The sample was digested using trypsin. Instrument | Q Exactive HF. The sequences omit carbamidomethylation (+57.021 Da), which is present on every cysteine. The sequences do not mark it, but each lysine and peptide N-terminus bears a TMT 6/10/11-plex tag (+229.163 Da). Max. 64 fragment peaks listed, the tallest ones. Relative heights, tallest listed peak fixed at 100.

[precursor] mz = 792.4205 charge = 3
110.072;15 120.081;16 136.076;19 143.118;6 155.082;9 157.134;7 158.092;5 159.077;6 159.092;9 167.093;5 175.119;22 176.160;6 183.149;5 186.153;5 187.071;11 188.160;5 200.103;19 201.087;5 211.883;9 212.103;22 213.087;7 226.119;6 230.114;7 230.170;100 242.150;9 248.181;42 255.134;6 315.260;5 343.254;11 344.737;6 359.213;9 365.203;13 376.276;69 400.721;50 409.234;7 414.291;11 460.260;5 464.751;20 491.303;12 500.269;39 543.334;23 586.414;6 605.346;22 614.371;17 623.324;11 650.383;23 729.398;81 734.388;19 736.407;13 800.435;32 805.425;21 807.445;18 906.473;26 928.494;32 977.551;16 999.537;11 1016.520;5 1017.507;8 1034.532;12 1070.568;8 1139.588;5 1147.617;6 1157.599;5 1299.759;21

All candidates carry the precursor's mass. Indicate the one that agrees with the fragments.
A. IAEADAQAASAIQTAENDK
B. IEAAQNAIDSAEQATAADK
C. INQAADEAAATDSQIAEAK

It is A, IAEADAQAASAIQTAENDK. How many b and y ions does each candidate match? 18 for A, 5 for B and 2 for C.

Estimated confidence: almost certain
Annotation:
376.276,y1
491.303,y2
605.346,y3
734.388,y4
805.425,y5
906.473,y6
1034.532,y7
1147.617,y8
343.254,b1
414.291,b2
543.334,b3
614.371,b4
729.398,b5
800.435,b6
928.494,b7
999.537,b8
1070.568,b9
1157.599,b10
1016.520,y7-H2O
1017.507,y7-NH3
1139.588,b10-H2O
315.260,a1
159.077,int(AS)
187.071,int(AD)
200.103,int(AQ)
201.087,int(AE)
212.103,int(QT-H2O)
230.114,int(QT)
242.150,int(IQ)
230.170,tag ion